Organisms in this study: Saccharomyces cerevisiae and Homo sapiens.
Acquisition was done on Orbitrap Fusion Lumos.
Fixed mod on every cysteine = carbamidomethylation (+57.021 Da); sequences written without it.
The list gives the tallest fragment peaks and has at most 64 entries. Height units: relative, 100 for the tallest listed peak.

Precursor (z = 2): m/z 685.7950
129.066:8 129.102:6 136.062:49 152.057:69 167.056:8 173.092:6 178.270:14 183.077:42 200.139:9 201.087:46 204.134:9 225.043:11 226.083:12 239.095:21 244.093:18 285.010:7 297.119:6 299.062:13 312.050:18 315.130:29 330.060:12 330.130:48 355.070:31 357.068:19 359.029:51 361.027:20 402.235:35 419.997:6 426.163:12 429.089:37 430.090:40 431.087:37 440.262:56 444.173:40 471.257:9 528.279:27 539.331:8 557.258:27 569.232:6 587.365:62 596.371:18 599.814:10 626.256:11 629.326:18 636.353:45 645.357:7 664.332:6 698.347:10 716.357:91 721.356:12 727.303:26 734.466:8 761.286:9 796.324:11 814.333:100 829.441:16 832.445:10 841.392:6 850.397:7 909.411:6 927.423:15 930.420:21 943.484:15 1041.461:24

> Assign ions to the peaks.
y2 (204.134), y4 (402.235), y5 (569.232), y6 (626.256), y7 (727.303), y8 (814.333), y9 (927.423), y10 (1041.461), b2 (201.087), b3 (330.130), b4 (444.173), b5 (557.258), y1-H2O (129.102), y5-H3PO4 (471.257), y6-H3PO4 (528.279), y7-H3PO4 (629.326), y8-H3PO4 (716.357), y8-H2O (796.324), y9-H3PO4 (829.441), y9-H2O (909.411), y10-H3PO4 (943.484), b2-H2O (183.077), b4-H2O (426.163), a2 (173.092), internal EN-H2O (226.083), internal EN (244.093), internal AEN-H2O (297.119), internal AEN (315.130)

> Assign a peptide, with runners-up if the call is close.
[Acetyl]-SAENISTGS[Phospho]PTGK 0.95

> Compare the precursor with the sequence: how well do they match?
Calc. m/z 685.7954, error -0.6 ppm.

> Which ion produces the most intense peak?
m/z 814.333, ion y8, the last 8 residues (STGSPTGK), charge 1+.

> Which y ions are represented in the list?
y2, y4, y5, y6, y7, y8, y9 and y10.